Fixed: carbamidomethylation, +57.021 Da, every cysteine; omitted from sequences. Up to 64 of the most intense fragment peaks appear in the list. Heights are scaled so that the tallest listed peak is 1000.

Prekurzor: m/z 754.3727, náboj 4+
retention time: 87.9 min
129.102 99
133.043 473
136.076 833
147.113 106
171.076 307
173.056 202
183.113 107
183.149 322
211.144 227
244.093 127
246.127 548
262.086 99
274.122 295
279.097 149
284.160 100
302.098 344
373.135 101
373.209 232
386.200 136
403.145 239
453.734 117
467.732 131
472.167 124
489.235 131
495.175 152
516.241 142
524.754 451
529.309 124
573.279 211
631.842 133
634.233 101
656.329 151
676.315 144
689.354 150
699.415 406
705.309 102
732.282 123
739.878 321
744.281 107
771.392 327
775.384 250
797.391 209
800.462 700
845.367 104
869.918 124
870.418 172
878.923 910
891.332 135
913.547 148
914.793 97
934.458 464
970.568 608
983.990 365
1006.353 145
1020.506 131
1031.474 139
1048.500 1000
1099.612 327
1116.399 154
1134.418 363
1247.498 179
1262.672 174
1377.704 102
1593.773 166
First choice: CLVNRGAYNPLYDTDYEGLTGLRPEK 99%
Mods: only the fixed ones
Monoisotopic mass: 3013.4604 Da
Precursor mass error: +0.4 ppm
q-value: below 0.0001
Measured neutral mass: 3013.462 Da
Residues the ladder does not order: C1-L2, V3-A7, G21-L22, P24-E25
Fragment annotation: 129.102 [y1-H2O] | 133.043 [a1] | 136.076 [imm(Y)] | 147.113 [y1] | 183.149 [internal PL-CO] | 211.144 [internal PL] | 246.127 [a2] | 274.122 [b2] | 279.097 [internal YD] | 373.209 [y3] | 386.200 [b7^2] | 467.732 [b8^2] | 489.235 [internal PLYD] | 495.175 [internal YDTD] | 516.241 [b9-NH3^2] | 524.754 [b9^2] | 529.309 [y4] | 573.279 [b10^2] | 631.842 [y11^2] | 656.329 [y17^3] | 689.354 [y12^2] | 699.415 [y6] | 705.309 [internal PLYDTD] | 739.878 [y13^2] | 771.392 [b7] | 797.391 [y14^2] | 800.462 [y7] | 869.918 [y15-H2O^2] | 870.418 [y15-NH3^2] | 878.923 [y15^2] | 913.547 [y8] | 934.458 [b8] | 970.568 [y9] | 983.990 [y17^2] | 1020.506 [a9] | 1031.474 [b9-NH3] | 1048.500 [b9] | 1099.612 [y10] | 1262.672 [y11] | 1377.704 [y12] | 1593.773 [y14]

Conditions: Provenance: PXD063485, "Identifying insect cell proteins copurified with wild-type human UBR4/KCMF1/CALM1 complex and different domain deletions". The specimen is from Trichoplusia ni. Recorded for this sample: strain: High Five cells; material: purified recombinant human UBR4/KCMF1/CALM1 complex with copurified insect proteins; extract: HisTrap affinity and size-exclusion purification. The protease used was trypsin. Instrument = Orbitrap Exploris 480; fragmentation = HCD.